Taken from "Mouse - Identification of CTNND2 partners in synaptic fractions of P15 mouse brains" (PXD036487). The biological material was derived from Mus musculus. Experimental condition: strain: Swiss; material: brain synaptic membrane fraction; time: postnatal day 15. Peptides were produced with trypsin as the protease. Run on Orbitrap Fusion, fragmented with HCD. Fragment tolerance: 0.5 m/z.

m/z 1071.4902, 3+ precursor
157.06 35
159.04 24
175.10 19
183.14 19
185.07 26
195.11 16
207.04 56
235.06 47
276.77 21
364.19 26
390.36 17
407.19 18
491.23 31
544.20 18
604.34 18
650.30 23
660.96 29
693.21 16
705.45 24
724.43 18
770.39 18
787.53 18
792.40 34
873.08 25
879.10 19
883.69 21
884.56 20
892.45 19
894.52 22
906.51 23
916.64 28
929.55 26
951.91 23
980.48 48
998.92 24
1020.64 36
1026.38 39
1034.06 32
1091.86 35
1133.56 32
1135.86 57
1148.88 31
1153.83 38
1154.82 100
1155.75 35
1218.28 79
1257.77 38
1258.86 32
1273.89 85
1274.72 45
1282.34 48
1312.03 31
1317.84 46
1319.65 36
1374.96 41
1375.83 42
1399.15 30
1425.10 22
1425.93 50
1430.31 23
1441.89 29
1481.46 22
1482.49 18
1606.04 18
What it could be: {"SFETNAQEDTMESHLETELDLSTITSAGR": "confident"}
Mods: none
Chemical formula: C132H210N36O55S
Monoisotopic mass: 3211.4463 Da
Mass error: +0.8 ppm
Bonds covered: 18 of 28
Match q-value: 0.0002
Ions assigned: y1+ (175.10) | y4+ (390.36) | y5+ (491.23) | y6+ (604.34) | y7+ (705.45) | y8+ (792.40) | y10+ (1020.64) | y11+ (1133.56) | y15+ (1606.04) | y18++ (980.48) | y21++ (1153.83) | y22++ (1218.28) | y23++ (1282.34) | y24++ (1317.84) | y24+++ (879.10) | y25++ (1374.96) | y26++ (1425.10) | b2+ (235.06) | b3+ (364.19) | b6+ (650.30) | b20++ (1154.82) | y1-H2O+ (157.06) | y17-H2O++ (906.51) | a2+ (207.04)